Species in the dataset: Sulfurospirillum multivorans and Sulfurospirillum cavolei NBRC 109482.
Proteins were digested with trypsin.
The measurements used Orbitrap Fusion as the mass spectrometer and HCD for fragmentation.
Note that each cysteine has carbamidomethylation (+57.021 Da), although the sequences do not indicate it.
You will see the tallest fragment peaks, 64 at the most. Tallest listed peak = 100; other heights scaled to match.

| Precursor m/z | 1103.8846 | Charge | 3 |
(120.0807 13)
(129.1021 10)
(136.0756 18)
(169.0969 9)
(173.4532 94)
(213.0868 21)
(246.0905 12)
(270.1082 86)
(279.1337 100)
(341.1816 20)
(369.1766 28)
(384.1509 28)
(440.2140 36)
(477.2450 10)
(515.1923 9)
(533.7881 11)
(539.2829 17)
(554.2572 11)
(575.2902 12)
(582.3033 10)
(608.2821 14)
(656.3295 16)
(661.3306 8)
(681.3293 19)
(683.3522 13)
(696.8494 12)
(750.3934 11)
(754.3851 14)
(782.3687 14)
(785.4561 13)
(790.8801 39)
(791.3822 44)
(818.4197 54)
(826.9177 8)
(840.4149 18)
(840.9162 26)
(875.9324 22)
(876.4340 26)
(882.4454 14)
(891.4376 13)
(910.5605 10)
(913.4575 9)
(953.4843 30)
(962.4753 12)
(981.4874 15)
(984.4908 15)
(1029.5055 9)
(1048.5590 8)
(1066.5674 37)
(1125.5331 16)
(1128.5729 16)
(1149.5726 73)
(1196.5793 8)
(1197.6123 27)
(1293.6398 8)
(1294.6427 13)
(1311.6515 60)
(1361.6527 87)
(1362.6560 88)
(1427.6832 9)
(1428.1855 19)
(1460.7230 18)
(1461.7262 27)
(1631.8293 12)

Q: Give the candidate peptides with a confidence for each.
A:
1. EGFVHLAQAIMNPGDVAVVPDPAYPIHAYAF, 99%

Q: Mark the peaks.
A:
608.2821  y5
818.4197  y7
981.4874  y8
1149.5726  y10
575.2902  y10++
1361.6527  y12
681.3293  y12++
1460.7230  y13
683.3522  b6
754.3851  b7
882.4454  b8
953.4843  b9
477.2450  b9++
1066.5674  b10
533.7881  b10++
1197.6123  b11
1311.6515  b12
656.3295  b12++
790.8801  b15++
840.4149  b16++
875.9324  b17++
1048.5590  b10-H2O
1293.6398  b12-H2O
782.3687  b15-NH3++
169.0969  PA internal
213.0868  PD internal
246.0905  MN internal
270.1082  PGD internal
369.1766  PGDV internal
384.1509  NPGD internal
440.2140  PGDVA internal
539.2829  PGDVAV internal
582.3033  PIHAY internal
120.0807  Imm-F
136.0756  Imm-Y
791.3822  b15++ iso1
840.9162  b16++ iso1
876.4340  b17++ iso1
1362.6560  y12 iso1
1461.7262  y13 iso1